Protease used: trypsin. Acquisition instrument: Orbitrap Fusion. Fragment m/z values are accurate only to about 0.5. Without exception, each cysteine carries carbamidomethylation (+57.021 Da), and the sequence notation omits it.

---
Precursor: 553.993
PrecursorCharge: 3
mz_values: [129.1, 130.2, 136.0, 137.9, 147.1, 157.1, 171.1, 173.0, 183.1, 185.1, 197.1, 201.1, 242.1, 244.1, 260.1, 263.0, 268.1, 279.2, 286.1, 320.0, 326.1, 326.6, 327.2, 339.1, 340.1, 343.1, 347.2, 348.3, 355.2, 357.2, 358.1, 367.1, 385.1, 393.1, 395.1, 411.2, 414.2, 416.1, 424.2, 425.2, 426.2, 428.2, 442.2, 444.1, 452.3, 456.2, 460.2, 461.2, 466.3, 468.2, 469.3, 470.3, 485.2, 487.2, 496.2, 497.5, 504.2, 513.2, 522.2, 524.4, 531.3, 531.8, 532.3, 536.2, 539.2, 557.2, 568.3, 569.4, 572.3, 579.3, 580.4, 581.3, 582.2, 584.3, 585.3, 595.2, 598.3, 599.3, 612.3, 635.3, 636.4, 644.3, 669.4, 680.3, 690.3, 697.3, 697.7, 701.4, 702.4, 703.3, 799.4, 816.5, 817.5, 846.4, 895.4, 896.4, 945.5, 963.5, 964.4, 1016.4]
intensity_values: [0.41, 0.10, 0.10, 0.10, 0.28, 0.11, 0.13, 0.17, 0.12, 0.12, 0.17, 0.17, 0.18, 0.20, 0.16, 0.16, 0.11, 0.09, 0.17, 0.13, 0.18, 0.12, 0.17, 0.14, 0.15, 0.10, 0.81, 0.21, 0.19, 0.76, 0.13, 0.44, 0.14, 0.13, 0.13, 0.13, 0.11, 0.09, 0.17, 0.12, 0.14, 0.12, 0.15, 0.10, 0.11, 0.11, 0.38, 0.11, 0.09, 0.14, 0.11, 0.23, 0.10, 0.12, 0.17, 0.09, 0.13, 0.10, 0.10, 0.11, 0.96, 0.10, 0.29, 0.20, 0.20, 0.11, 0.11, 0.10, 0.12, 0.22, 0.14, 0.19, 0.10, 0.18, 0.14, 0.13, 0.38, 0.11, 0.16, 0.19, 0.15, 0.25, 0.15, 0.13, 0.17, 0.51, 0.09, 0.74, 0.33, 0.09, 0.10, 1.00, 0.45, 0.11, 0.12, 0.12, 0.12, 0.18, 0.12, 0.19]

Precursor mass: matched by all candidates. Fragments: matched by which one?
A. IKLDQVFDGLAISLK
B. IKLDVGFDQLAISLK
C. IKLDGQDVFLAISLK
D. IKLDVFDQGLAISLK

A = IKLDQVFDGLAISLK. Ion matches (b and y): 17 for A, 14 for B, 12 for C and 14 for D.

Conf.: confident
Peak labels: 129.1: y1-H2O, 147.1: y1, 242.1: b2, 260.1: y2, 347.2: y3, 355.2: b3, 442.2: y4-H2O or a4, 452.3: b4-H2O, 460.2: y4, 461.2: y4 13C, 470.3: b4, 531.3: y5, 531.8: y10++, 581.3: b5-NH3, 598.3: b5, 599.3: b5 13C, 644.3: y6, 680.3: b6-NH3, 697.3: b6, 701.4: y7, 702.4: y7 13C, 816.5: y8, 817.5: y8 13C, 963.5: y9, 964.4: y9 13C, 1016.4: b9